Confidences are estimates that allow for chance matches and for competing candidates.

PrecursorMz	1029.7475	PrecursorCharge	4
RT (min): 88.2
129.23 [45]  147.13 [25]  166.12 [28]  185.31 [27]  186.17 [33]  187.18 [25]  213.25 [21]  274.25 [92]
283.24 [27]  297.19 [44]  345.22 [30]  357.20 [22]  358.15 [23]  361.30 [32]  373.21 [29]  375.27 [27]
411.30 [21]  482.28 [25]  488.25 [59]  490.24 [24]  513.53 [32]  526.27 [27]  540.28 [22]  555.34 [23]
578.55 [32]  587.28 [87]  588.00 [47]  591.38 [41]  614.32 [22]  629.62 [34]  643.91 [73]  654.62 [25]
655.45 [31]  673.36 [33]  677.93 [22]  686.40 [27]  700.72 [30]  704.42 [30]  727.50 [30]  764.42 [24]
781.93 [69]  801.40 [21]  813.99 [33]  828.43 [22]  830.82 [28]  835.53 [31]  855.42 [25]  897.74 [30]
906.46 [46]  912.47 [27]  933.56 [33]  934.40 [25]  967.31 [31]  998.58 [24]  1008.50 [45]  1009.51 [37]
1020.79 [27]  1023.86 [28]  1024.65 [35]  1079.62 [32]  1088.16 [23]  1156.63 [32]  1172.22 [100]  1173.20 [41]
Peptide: TGDVDGKPAAGGM[Oxidation]LLQVM[Oxidation]PAQNAQAEDFDHLAMLTETIK [almost certain]
Modified residues: oxidation on M13 and oxidation on M18
Chemical formula: C175H283N47O61S3
Matched intensity: 51%
Bonds covered: 19 of 38
Peak labels:
129.23 [45](y1-H2O)  147.13 [25](y1)  166.12 [28](unassigned)  185.31 [27](unassigned)  186.17 [33](unassigned)  187.18 [25](unassigned)  213.25 [21](unassigned)  274.25 [92](b3)
283.24 [27](unassigned)  297.19 [44](unassigned)  345.22 [30](unassigned)  357.20 [22](unassigned)  358.15 [23](unassigned)  361.30 [32](y3)  373.21 [29](b4)  375.27 [27](unassigned)
411.30 [21](unassigned)  482.28 [25](unassigned)  488.25 [59](b5)  490.24 [24](y4)  513.53 [32](unassigned)  526.27 [27](unassigned)  540.28 [22](unassigned)  555.34 [23](unassigned)
578.55 [32](unassigned)  587.28 [87](b13++)  588.00 [47](unassigned)  591.38 [41](y5)  614.32 [22](unassigned)  629.62 [34](unassigned)  643.91 [73](b14++)  654.62 [25](unassigned)
655.45 [31](unassigned)  673.36 [33](b7)  677.93 [22](unassigned)  686.40 [27](y6-H2O)  700.72 [30](unassigned)  704.42 [30](y6)  727.50 [30](unassigned)  764.42 [24](b16++)
781.93 [69](y21+++)  801.40 [21](unassigned)  813.99 [33](b17++)  828.43 [22](unassigned)  830.82 [28](y22+++)  835.53 [31](y7)  855.42 [25](unassigned)  897.74 [30](unassigned)
906.46 [46](y8)  912.47 [27](b10)  933.56 [33](unassigned)  934.40 [25](unassigned)  967.31 [31](unassigned)  998.58 [24](a12)  1008.50 [45](b12-H2O)  1009.51 [37](b12-H2O M+1)
1020.79 [27](unassigned)  1023.86 [28](unassigned)  1024.65 [35](unassigned)  1079.62 [32](unassigned)  1088.16 [23](y19++)  1156.63 [32](y10)  1172.22 [100](y21++)  1173.20 [41](unassigned)

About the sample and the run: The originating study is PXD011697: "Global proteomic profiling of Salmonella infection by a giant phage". Recorded for this sample: organism: Salmonella enterica serovar Typhimurium; material: cells; medium: M9CA medium with glucose. Proteolytic enzyme: trypsin. The experiment used Orbitrap Fusion Lumos as its mass spectrometer. Fragment masses are of low resolution, good to about 0.5 m/z.